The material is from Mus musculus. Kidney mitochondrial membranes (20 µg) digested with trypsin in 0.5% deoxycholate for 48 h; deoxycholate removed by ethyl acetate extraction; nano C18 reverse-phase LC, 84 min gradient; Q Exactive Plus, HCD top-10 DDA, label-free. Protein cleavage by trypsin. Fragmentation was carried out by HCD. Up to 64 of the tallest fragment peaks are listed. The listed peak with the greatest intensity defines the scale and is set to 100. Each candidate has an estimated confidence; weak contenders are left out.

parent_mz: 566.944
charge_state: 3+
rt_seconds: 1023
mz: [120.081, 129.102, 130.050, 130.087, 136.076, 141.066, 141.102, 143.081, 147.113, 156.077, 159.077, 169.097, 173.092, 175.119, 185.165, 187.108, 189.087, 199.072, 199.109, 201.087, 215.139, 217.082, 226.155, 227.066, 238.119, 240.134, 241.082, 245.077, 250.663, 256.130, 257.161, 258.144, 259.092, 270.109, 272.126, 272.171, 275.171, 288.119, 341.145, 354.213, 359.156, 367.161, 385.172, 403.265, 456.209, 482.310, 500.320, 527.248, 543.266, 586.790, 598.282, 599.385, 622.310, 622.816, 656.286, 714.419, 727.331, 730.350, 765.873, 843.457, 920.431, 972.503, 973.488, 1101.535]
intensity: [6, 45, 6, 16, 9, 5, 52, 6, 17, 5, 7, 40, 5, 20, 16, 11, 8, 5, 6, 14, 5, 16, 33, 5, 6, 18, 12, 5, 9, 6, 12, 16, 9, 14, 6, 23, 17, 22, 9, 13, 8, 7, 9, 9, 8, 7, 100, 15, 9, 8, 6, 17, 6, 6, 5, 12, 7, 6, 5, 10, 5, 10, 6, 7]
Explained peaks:
* 147.113 = y1+ +K
* 275.171 = y2+ +Q
* 403.265 = y3+ +K
* 500.320 = y4+ +P
* 250.663 = y4++
* 599.385 = y5+ +V
* 714.419 = y6+ +D
* 843.457 = y7+ +E
* 972.503 = y8+ +E
* 1101.535 = y9+ +E
* 586.790 = y10++ +A
* 622.310 = y11++ +A
* 730.350 = y13++ +SE
* 765.873 = y14++ +A
* 543.266 = y15+++ +P
* 169.097 = b2+ +AP
* 240.134 = b3+ +A
* 456.209 = b5+ +SE
* 527.248 = b6+ +A
* 598.282 = b7+ +A
* 727.331 = b8+ +E
* 129.102 = y1-H2O+
* 130.087 = y1-NH3+
* 257.161 = y2-H2O+
* 258.144 = y2-NH3+
* 482.310 = y4-H2O+
* 141.102 = a2+
* 141.066 = internal AS-H2O
* 143.081 = internal AA
* 159.077 = internal AS
* 173.092 = internal EA-CO
* 189.087 = internal SE-CO
* 199.072 = internal SE-H2O
* 201.087 = internal EA
* 217.082 = internal SE
* 226.155 = internal PK
* 227.066 = internal ED-H2O
* 238.119 = internal PAS-H2O
* 241.082 = internal EE-H2O
* 245.077 = internal ED
* 256.130 = internal PAS
* 259.092 = internal EE
* 270.109 = internal ASE-H2O
* 272.126 = internal EAA
* 288.119 = internal ASE
* 354.213 = internal PKQ
* 359.156 = internal ASEA
* 385.172 = internal PASE
* 622.816 = y11++ M+1
Putative peptide: APASEAAEEEDVPKQK [99%]
PTMs: none
Elemental formula: C71H115N19O29
Calculated monoisotopic mass: 1697.8108 Da
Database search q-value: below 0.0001
Protein match: Large ribosomal subunit protein bL12m (Mrpl12, Q9DB15)
Position in protein: 113-128
Organism: Mus musculus
Peptide ends: one end was not made by the enzyme